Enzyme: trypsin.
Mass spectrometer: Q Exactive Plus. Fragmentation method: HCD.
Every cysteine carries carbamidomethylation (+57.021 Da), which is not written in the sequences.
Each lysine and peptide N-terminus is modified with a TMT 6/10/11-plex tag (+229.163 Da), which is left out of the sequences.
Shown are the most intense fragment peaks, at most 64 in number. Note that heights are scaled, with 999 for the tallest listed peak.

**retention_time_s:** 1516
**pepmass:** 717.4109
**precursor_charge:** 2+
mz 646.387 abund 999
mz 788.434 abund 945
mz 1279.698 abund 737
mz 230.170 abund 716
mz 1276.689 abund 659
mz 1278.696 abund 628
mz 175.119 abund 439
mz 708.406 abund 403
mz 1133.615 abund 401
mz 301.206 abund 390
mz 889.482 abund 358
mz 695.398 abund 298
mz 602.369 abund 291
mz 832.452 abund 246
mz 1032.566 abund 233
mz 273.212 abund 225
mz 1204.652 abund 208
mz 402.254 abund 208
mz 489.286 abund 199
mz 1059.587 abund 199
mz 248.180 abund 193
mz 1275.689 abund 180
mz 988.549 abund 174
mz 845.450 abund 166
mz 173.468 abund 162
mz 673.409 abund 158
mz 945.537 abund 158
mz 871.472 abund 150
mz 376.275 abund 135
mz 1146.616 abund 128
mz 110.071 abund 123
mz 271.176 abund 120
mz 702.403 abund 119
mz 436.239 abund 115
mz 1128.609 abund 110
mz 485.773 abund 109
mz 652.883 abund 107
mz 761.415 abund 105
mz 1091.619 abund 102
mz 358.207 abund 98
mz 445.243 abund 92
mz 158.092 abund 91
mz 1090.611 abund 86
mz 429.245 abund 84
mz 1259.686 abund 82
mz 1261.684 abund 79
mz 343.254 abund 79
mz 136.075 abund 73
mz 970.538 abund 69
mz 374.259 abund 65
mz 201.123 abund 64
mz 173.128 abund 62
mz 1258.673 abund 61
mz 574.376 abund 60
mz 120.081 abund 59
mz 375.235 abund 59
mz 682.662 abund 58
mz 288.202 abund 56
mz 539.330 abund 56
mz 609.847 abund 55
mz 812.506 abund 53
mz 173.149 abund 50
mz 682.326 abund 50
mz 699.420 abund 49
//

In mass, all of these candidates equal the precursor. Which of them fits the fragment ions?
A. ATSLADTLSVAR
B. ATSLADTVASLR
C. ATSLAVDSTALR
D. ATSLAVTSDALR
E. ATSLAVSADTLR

The answer is B. For the b and y ions, the match counts are 15 for A, 19 for B, 14 for C, 14 for D and 14 for E.

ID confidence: 0.99
Identified fragments: y1 = 175.12, y2 = 288.20, y3 = 375.24, y6 = 646.39, y7 = 761.42, y8 = 832.45, y9 = 945.54, y10 = 1032.57, y11 = 1133.62, b1 = 301.21, b2 = 402.25, b3 = 489.29, b4 = 602.37, b5 = 673.41, b6 = 788.43, b7 = 889.48, b8 = 988.55, b9 = 1059.59, b10 = 1146.62, y1-NH3 = 158.09, y2-NH3 = 271.18, y3-NH3 = 358.21, y4-NH3 = 429.25, b7-H2O = 871.47, b8-H2O = 970.54, b10-H2O = 1128.61, a1 = 273.21, a2 = 374.26, a4 = 574.38, parent-H2O^2 = 708.41, int(SL-CO) = 173.13, int(SL) = 201.12, tag ion = 230.17